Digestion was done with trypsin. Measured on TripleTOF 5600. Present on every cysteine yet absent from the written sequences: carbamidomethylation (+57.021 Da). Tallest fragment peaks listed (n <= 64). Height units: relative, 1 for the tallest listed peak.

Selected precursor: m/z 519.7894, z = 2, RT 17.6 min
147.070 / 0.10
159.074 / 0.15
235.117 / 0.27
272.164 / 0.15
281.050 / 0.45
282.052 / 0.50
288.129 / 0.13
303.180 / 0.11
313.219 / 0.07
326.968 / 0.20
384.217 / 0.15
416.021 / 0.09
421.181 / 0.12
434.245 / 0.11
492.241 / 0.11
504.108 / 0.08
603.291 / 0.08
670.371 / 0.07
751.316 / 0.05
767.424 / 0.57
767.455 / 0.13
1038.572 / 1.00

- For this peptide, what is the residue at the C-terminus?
  K, lysine.

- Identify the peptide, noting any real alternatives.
  TGLPHVTWK - 0.98

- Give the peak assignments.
  * 159.074 = b(2)
* 272.164 = b(3)
* 303.180 = b(6)++
* 384.217 = y(6)++
* 434.245 = y(3)
* 670.371 = y(5)
* 767.424 = y(6)

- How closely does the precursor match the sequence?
  The calculated m/z comes out at 519.7902, for an error of -1.5 ppm.

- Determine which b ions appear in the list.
  b2, b3 and b6.

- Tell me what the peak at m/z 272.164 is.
  The signal at m/z 272.164 is annotated b(3): the first 3 residues (TGL), charge 1+.